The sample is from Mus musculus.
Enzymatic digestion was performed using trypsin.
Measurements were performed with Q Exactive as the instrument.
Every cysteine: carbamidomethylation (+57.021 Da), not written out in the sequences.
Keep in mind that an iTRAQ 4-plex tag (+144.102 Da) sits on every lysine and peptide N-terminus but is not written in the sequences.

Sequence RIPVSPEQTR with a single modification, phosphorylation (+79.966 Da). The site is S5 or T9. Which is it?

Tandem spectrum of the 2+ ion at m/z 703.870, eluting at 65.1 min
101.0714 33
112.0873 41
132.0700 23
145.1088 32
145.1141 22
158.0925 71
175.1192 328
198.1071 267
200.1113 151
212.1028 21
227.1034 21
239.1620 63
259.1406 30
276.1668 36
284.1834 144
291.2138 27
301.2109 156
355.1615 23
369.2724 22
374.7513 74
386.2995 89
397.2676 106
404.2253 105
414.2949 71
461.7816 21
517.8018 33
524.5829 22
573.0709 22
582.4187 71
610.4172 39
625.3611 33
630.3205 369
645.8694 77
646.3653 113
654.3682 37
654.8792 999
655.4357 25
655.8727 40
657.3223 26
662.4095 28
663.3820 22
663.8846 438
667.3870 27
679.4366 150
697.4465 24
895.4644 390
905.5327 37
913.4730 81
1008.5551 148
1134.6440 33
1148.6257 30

Modification site S5, peptide RIPVS(ph)PEQTR. Fits S5, not T9: y2 at 276.1668, y3 at 404.2253 and y5 at 630.3205.

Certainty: almost certain
Peak annotations: {"y1 +R": 175.1192, "y2 +T": 276.1668, "y3 +Q": 404.2253, "y5 +PE": 630.3205, "b1 +R": 301.2109, "b2 +I": 414.2949, "b4 +PV": 610.4172, "y1-NH3": 158.0925, "y2-NH3": 259.1406, "y8-H3PO4": 895.4644, "y9-H3PO4": 1008.5551, "b2-NH3": 397.2676, "b5-H3PO4": 679.4366, "b7-H3PO4": 905.5327, "b9-H3PO4": 1134.6440, "a2": 386.2995, "a4": 582.4187, "precursor-H3PO4 2+": 654.8792, "int PE": 227.1034, "int PEQ": 355.1615, "Imm-Q": 101.0714, "Imm-R-NH3": 112.0873, "cleaved tag": 145.1088}